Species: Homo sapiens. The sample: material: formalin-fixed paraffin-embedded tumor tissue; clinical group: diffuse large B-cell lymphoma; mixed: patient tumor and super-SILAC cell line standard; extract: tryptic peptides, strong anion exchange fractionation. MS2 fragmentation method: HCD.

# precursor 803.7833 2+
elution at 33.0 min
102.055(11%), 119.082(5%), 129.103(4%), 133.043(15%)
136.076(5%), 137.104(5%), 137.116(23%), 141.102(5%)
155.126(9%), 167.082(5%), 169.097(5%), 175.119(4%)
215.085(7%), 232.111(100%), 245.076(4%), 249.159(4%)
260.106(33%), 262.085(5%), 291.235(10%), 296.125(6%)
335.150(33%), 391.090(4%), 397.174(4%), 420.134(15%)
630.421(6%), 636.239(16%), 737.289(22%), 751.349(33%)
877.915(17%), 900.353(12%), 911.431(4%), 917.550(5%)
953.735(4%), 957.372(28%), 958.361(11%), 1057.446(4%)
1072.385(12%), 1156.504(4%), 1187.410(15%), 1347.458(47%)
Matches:
1. C(+57.02)VC(+57.02)DDGYTGEDC(+57.02)R (confidence 99%)
PTMs: carbamidomethylation on C1, carbamidomethylation on C3 and carbamidomethylation on C12; Monoisotopic mass: 1605.5494 Da; Precursor error: +1.7 ppm; Bonds covered: 9 of 12; Species: Homo sapiens
Assignments:
102.055(11%) [Imm-E], 119.082(5%) [?], 129.103(4%) [?], 133.043(15%) [a1]
136.076(5%) [Imm-Y], 137.104(5%) [?], 137.116(23%) [?], 141.102(5%) [?]
155.126(9%) [?], 167.082(5%) [?], 169.097(5%) [?], 175.119(4%) [y1]
215.085(7%) [?], 232.111(100%) [a2], 245.076(4%) [int(ED)], 249.159(4%) [?]
260.106(33%) [b2], 262.085(5%) [?], 291.235(10%) [?], 296.125(6%) [?]
335.150(33%) [y2], 391.090(4%) [int(C(+57.02)DD)], 397.174(4%) [?], 420.134(15%) [b3]
630.421(6%) [?], 636.239(16%) [y5], 737.289(22%) [y6], 751.349(33%) [?]
877.915(17%) [?], 900.353(12%) [y7], 911.431(4%) [?], 917.550(5%) [?]
953.735(4%) [?], 957.372(28%) [y8], 958.361(11%) [?], 1057.446(4%) [?]
1072.385(12%) [y9], 1156.504(4%) [?], 1187.410(15%) [y10], 1347.458(47%) [y11]